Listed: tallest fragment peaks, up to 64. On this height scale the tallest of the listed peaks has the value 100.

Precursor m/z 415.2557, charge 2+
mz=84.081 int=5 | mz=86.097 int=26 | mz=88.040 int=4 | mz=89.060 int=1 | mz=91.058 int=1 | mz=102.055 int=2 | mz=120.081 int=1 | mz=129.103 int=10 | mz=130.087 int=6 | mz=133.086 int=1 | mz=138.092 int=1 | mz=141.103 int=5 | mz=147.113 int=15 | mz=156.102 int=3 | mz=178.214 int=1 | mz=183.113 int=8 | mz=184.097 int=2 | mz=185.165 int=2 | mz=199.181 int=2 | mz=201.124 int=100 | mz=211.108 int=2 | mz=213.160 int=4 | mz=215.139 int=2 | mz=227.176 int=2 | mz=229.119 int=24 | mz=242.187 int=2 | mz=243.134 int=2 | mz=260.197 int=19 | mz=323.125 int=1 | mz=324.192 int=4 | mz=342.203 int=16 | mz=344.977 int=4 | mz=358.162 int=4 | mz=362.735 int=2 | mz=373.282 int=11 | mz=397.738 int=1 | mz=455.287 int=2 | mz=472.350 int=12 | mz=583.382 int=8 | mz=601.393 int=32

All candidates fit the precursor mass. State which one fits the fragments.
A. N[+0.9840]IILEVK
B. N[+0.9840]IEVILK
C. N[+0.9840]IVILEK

It's B: N[+0.9840]IEVILK. How many b and y ions match? 5 for A, 7 for B and 3 for C.

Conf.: 99%
Fragment ions:
m/z 84.081: imm. K-NH3
m/z 86.097: imm. L/I
m/z 88.040: a1+
m/z 102.055: imm. E
m/z 129.103: y1-H2O+
m/z 130.087: y1-NH3+
m/z 147.113: y1+
m/z 185.165: internal-VI-CO
m/z 199.181: internal-IL-CO
m/z 201.124: a2+
m/z 211.108: b2-H2O+
m/z 213.160: internal-VI
m/z 215.139: internal-IE-CO
m/z 227.176: internal-IL
m/z 229.119: b2+
m/z 242.187: y2-H2O+
m/z 243.134: internal-IE
m/z 260.197: y2+
m/z 324.192: internal-IEV-H2O
m/z 342.203: internal-IEV
m/z 358.162: b3+
m/z 373.282: y3+
m/z 455.287: internal-IEVI
m/z 472.350: y4+
m/z 583.382: y5-H2O+
m/z 601.393: y5+